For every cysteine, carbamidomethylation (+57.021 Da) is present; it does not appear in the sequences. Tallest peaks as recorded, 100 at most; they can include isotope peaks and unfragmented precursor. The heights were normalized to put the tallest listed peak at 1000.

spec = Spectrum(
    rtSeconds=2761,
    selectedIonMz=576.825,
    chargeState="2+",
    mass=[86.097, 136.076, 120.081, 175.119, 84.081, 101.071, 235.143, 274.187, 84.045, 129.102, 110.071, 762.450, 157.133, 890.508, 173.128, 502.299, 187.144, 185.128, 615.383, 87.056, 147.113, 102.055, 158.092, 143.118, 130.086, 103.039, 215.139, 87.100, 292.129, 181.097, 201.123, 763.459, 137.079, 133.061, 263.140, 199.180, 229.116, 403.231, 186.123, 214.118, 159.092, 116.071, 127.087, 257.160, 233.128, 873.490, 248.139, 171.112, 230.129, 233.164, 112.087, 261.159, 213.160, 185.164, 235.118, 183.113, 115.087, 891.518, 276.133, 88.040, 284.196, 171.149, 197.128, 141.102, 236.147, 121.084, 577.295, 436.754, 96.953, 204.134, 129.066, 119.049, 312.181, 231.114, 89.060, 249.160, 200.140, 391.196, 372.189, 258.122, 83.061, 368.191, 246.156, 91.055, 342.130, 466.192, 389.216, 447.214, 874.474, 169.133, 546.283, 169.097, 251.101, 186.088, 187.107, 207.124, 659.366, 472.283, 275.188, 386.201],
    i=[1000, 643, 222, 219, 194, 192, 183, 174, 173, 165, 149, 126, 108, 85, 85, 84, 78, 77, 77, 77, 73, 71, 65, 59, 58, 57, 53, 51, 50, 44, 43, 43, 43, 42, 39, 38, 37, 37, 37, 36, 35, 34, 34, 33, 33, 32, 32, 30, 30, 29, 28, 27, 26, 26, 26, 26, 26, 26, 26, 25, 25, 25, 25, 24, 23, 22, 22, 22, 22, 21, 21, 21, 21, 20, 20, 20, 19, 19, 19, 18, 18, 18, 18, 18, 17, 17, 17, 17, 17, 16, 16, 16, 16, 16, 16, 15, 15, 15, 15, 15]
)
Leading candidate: VYQFIVEVR - near certain, 99%
Modified residues: none
Theoretical neutral mass: 1151.6339 Da
Backbone bonds with an ion: 7 of 8
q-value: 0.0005
Neutral mass: 1151.635 Da
Peak assignments:
  84.045 imm E-H2O
  86.097 imm L/I
  87.100 imm L/I M+1
  101.071 imm Q
  102.055 imm E
  112.087 imm R-NH3
  120.081 imm F
  121.084 imm F M+1
  136.076 imm Y
  137.079 imm Y M+1
  158.092 y1-NH3
  175.119 y1
  185.164 int(IV-CO)
  201.123 int(VE-CO)
  213.160 int(IV)
  229.116 int(VE)
  233.164 int(FI-CO)
  235.143 a2
  236.147 a2 M+1
  248.139 int(QF-CO)
  257.160 y2-NH3
  261.159 int(FI)
  263.140 b2
  274.187 y2
  275.188 y2 M+1
  276.133 int(QF)
  292.129 int(YQ)
  386.201 y3-NH3
  389.216 int(QFI)
  391.196 b3
  403.231 y3
  436.754 y7-H2O(2+)
  502.299 y4
  615.383 y5
  762.450 y6
  763.459 y6 M+1
  873.490 y7-NH3
  890.508 y7
  891.518 y7 M+1

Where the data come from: Proteolysis was carried out with trypsin. Fragmented by HCD.